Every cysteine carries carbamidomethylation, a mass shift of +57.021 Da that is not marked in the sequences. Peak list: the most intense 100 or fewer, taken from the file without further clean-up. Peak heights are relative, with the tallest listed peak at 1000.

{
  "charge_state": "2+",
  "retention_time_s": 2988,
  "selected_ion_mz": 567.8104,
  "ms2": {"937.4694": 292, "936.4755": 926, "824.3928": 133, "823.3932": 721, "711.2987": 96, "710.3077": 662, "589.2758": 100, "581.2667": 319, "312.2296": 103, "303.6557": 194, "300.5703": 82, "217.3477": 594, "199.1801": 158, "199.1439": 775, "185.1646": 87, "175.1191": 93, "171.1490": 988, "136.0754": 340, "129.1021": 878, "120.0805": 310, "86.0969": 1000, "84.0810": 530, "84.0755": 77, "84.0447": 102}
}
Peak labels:
- 84.0447: Imm-E-18
- 86.0969: Imm-L/I
- 136.0754: Imm-Y
- 171.1490: a2
- 175.1191: y1
- 199.1439: b2
- 312.2296: b3
- 581.2667: y4
- 710.3077: y5
- 823.3932: y6
- 824.3928: y6 isotope
- 936.4755: y7
Sequence: VVLLEENYR
How sure: confident, 99%
Could also be: nothing close
Modifications: none; Formula: C51H83N13O16; Theoretical neutral mass: 1133.6081 Da; Explained intensity: 64%; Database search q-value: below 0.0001; Source protein: ATP-dependent DNA helicase (pcrA, A0AAX1K3J8); Protein positions: 274-282; Observed mass: 1133.606 Da

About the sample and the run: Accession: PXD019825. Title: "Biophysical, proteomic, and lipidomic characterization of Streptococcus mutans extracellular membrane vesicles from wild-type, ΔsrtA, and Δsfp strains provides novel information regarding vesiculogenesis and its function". Taxonomy: Streptococcus mutans serotype C. Sample details: material: cytoplasmic membrane; medium: Terleckyj defined medium; genotype: wild type. Proteins were digested with trypsin. Mass spectrometer used: Q Exactive HF.